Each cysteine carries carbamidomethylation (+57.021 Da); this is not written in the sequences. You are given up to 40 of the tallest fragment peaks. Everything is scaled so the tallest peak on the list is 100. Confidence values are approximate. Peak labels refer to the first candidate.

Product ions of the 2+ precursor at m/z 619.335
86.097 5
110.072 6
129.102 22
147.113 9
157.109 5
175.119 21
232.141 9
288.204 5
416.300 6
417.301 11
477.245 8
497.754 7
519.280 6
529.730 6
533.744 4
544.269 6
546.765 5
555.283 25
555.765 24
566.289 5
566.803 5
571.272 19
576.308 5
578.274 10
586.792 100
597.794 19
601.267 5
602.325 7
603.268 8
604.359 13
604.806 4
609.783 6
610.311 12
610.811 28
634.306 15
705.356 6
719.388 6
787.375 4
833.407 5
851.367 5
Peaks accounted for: 129.102 = y1-H2O, 634.306 = b5, 604.359 = y5, 147.113 = y1, 497.754 = b8^2+, 110.072 = immonium H, 719.388 = y6, 519.280 = b4
Candidate: RQPHN[Deamidated]GFRPK - 85%
Elemental formula: C54H84N20O14 | Calculated monoisotopic mass: 1236.6476 Da | Matched intensity: 18% | Cleavages seen: 4 of 9 | Organism: Homo sapiens | Residues whose order the peaks leave open: R1-H4, G6-R8

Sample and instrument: Biological source: Homo sapiens. Sample details: material: anti-Flag immunoprecipitate from whole-cell lysate; extract: Flag affinity pull-down, SDS-PAGE gel bands. Proteins were digested with trypsin. Fragment spectra were generated by HCD and measured on Q Exactive HF.